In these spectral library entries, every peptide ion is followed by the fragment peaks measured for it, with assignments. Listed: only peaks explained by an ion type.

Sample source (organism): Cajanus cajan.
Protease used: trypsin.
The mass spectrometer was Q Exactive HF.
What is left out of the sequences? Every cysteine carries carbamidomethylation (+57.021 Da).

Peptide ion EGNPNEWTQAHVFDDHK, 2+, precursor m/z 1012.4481
> 212.103,451 int(NP)
> 266.162,316 y(2)-H2O
> 283.103,142 b(3)-H2O
> 284.172,692 y(2)
> 301.114,137 b(3)
> 341.146,758 int(PNE)
> 399.201,125 y(3)
> 499.228,155 int(HVFD)
> 514.226,147 y(4)
> 515.189,112 int(FDDH)
> 623.243,397 b(6)-H2O
> 643.285,159 y(5)-H2O
> 661.295,445 y(5)
> 760.363,375 y(6)
> 853.391,223 y(14)-H2O^2
> 862.394,999 y(14)^2
> 897.421,402 y(7)
> 968.458,602 y(8)
> 1003.451,125 precursor-H2O^2
> 1096.511,188 y(9)
> 1179.558,157 y(10)-H2O
> 1197.568,922 y(10)
> 1365.630,145 y(11)-H2O
> 1383.642,503 y(11)
> 1512.677,371 y(12)
Certainty: 0.99

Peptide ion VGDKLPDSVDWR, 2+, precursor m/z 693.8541
> 157.109,25 y(1)-H2O
> 158.093,164 y(1)-NH3
> 175.119,999 y(1)
> 244.129,94 a(3)
> 272.123,22 b(3)
> 361.198,472 y(2)
> 382.209,23 b(4)-H2O
> 400.219,100 b(4)
> 414.233,22 int(GDKL)
> 485.310,76 a(5)
> 495.292,168 b(5)-H2O
> 513.303,224 b(5)
> 514.215,22 int(PDSVD)
> 662.327,271 y(5)
> 777.351,38 y(6)
> 874.406,873 y(7)
> 987.492,154 y(8)
Certainty: 0.99

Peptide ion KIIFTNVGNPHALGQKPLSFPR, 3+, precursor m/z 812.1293
> 175.119,103 y(1)
> 207.124,148 int(PH-CO)
> 214.191,78 a(2)
> 216.098,80 int(TN)
> 224.176,133 b(2)-H2O
> 233.165,114 int(IF-CO)
> 235.119,191 int(PH)
> 242.186,146 b(2)
> 255.145,70 y(2)-NH3
> 261.160,93 int(IF)
> 272.171,183 y(2)
> 327.276,104 a(3)
> 337.259,163 b(3)-H2O
> 355.270,186 b(3)
> 419.240,110 y(3)
> 474.343,78 a(4)
> 502.339,85 b(4)
> 506.271,116 y(4)
> 607.355,131 y(11)^2
> 611.343,120 b(11)^2
> 675.886,172 y(12)^2
> 715.408,70 y(13)-H2O^2
> 716.409,999 y(6)
> 724.412,656 y(13)^2
> 809.945,343 y(15)^2
> 844.505,261 y(7)
> 859.477,196 y(16)^2
> 907.985,66 y(17)-NH3^2
> 916.500,250 y(17)^2
> 958.512,152 y(18)-NH3^2
> 967.024,470 y(18)^2
> 970.539,66 b(9)-NH3
> 987.562,187 b(9)
> 1029.584,799 y(9)
> 1032.051,122 y(19)-NH3^2
> 1040.558,555 y(19)^2
> 1088.590,167 y(20)-NH3^2
> 1097.099,449 y(20)^2
> 1097.601,675 y(20)^2 13C
> 1142.669,739 y(10)
> 1153.644,102 y(21)^2
> 1213.706,651 y(11)
> 1350.765,153 y(12)
> 1447.817,597 y(13)
> 1618.881,183 y(15)
Certainty: 0.99